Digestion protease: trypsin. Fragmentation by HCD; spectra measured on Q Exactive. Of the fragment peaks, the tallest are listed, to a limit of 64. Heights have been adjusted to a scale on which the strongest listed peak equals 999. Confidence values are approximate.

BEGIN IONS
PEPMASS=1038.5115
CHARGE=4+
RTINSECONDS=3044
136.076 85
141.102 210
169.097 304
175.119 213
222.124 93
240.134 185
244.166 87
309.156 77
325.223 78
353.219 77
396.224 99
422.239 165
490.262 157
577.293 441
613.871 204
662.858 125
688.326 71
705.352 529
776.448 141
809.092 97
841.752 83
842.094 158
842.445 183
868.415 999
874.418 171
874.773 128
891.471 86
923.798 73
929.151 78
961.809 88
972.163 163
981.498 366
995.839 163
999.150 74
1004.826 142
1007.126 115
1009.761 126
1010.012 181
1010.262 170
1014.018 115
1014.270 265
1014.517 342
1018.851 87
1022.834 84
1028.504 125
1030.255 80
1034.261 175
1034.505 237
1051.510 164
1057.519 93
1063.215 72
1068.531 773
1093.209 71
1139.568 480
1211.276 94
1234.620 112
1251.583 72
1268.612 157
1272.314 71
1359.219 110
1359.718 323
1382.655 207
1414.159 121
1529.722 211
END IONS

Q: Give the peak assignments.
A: 175.119 -> y1, 490.262 -> y4, 577.293 -> y5, 705.352 -> y6, 868.415 -> y7, 981.498 -> y8, 1139.568 -> y10, 1268.612 -> y11, 1382.655 -> y12, 1529.722 -> y13, 1251.583 -> y22(2+), 1414.159 -> y25(2+), 1093.209 -> y29(3+), 1211.276 -> y32(3+), 169.097 -> b2, 240.134 -> b3, 353.219 -> b4, 874.418 -> b8, 1068.531 -> b10, 662.858 -> b12(2+), 841.752 -> b23(3+), 874.773 -> b24(3+), 923.798 -> b25(3+), 961.809 -> b26(3+), 1004.826 -> b27(3+), 1028.504 -> b28(3+), 1057.519 -> b29(3+), 688.326 -> y6-NH3, 222.124 -> b3-H2O, 422.239 -> b5-H3PO4, 776.448 -> b8-H3PO4, 613.871 -> b12-H3PO4(2+), 141.102 -> a2, 325.223 -> a4, 1014.018 -> precursor-H3PO4(4+), 1034.261 -> precursor-NH3(4+), 136.076 -> imm. Y, 1014.270 -> precursor-H3PO4(4+) M+1, 1014.517 -> precursor-H3PO4(4+) M+2, 1034.505 -> precursor-NH3(4+) M+1

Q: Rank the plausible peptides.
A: APALS(ph)PTRPPKKPLDYVQDHSSGVFNEASLYQSSIDR [0.95]